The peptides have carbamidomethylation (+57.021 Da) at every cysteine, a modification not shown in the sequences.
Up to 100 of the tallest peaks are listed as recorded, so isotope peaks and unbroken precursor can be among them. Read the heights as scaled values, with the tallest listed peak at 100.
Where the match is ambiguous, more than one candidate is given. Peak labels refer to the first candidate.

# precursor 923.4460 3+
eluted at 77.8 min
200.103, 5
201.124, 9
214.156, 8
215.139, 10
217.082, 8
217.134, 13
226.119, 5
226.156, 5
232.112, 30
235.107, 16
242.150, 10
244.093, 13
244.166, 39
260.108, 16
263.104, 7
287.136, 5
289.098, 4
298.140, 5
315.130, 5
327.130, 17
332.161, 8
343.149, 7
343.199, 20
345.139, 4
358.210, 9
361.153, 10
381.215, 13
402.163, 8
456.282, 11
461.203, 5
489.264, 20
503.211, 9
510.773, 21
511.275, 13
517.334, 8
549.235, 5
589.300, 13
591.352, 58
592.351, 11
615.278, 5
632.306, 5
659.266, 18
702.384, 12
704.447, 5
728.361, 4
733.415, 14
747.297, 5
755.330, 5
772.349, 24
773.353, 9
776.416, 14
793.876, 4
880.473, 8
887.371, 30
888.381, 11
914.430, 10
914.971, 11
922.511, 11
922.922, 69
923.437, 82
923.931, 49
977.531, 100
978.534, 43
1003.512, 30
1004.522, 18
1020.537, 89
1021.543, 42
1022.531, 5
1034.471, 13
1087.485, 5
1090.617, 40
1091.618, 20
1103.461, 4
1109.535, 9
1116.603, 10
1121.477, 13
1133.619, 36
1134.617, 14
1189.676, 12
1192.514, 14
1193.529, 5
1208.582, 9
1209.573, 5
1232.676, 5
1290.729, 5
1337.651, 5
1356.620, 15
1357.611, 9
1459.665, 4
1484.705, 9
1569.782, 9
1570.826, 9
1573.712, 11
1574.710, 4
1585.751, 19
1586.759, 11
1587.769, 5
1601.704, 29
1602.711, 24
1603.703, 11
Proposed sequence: no reliable match
Precursor neutral mass: 2767.316 Da

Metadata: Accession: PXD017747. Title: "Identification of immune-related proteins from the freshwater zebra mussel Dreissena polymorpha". Sample organism: Dreissena polymorpha. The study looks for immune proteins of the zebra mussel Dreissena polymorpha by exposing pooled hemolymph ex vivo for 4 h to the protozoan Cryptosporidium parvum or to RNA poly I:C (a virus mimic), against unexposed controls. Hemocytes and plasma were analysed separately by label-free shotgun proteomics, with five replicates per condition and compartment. Protease: trypsin. These spectra were measured on Q Exactive HF.